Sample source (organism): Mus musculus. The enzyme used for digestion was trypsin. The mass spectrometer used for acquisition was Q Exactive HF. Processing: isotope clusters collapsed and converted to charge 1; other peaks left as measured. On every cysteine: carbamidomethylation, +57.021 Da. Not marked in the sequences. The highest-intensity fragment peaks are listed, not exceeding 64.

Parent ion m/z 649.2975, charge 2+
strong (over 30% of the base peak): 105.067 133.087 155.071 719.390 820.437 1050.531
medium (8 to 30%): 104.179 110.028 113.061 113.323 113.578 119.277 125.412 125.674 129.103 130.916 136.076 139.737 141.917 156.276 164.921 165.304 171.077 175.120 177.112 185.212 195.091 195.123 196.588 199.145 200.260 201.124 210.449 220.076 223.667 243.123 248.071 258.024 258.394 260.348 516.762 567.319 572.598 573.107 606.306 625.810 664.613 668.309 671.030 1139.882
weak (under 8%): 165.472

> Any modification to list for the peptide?
Negative.

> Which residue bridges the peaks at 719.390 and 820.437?
It works out to 101.047, which fits threonine (T) (residue mass 101.048).

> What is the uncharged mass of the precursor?
Evaluating 2 × (m/z − 1.00728) gives 1296.580 Da.

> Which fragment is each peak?
175.120 y1
220.076 a2
248.071 b2
516.762 y9-H2O++
606.306 y5
719.390 y6
820.437 y7
1050.531 y9

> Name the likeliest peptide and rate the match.
SCTETICSLAR
Confidence: 99%